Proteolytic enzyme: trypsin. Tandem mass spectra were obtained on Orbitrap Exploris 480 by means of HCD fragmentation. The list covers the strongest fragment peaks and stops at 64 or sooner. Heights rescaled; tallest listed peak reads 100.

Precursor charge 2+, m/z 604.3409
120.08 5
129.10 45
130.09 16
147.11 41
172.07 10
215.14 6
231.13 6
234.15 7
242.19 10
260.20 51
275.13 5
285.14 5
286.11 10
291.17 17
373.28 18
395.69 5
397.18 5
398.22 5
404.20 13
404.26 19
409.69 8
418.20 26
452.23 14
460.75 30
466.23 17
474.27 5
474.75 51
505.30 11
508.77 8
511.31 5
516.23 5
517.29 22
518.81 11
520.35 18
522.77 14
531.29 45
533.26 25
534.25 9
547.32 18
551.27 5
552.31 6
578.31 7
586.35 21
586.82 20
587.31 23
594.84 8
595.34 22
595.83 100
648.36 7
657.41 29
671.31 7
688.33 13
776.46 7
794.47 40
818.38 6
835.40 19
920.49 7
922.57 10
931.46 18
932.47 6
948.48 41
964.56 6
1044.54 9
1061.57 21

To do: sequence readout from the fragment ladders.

In neutral form, the 2+ precursor at m/z 604.3409 has a mass of 1206.667 Da.

y ladder as read from the C-terminus, with water plus a proton (19.018) as the base:
y1 147.11: +128.09 = K
y2 260.20: +113.09 = L/I
y3 373.28: +113.08 = L/I
y4 520.35: +147.07 = F
y5 657.41: +137.06 = H
y6 794.47: +137.06 = H
y7 922.57: +128.10 = K
What is left from the last y ion to MH+: 285.10 = a stretch that the mass alone does not identify

Stepping through the b ions from the N-terminus, beginning from a proton (1.007):
b2 172.07: +171.06 = a gap that may be G + N (this step gives no order)
b3 286.11: +114.04 = N
b5 551.27: +265.16 = a gap that may be H + K (this step gives no order)
b6 688.33: +137.06 = H
b7 835.40: +147.07 = F
b8 948.48: +113.08 = L/I
b9 1061.57: +113.09 = L/I
Step from the last b ion to MH+ less water: 128.09 = K

Result: [171.06 Da]NKHHFLLK, incomplete where a mass is shown. Read L as L or I.

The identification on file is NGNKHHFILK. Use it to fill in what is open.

The gap of 171.06 is NG, calculated 171.064.
Its calculated mass is 1206.662 Da, and the precursor gives 1206.667.

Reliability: confident
Peak labels: 120.08 imm. F; 129.10 y1-H2O+; 130.09 y1-NH3+; 147.11 y1+; 172.07 b2+; 242.19 y2-H2O+; 260.20 y2+; 275.13 int. HH; 285.14 int. HF; 286.11 b3+; 373.28 y3+; 397.18 b4-NH3+; 398.22 int. HFI; 409.69 b7-NH3++; 418.20 b7++; 466.23 b8-NH3++; 474.75 b8++; 511.31 int. HFIL; 518.81 y8++; 520.35 y4+; 522.77 b9-NH3++; 531.29 b9++; 533.26 b5-H2O+; 534.25 b5-NH3+; 547.32 y9++; 551.27 b5+; 595.34 parent-H2O++; 595.83 parent-NH3++; 657.41 y5+; 671.31 b6-NH3+; 688.33 b6+; 794.47 y6+; 818.38 b7-NH3+; 835.40 b7+; 920.49 a8+; 922.57 y7+; 931.46 b8-NH3+; 948.48 b8+; 1044.54 b9-NH3+; 1061.57 b9+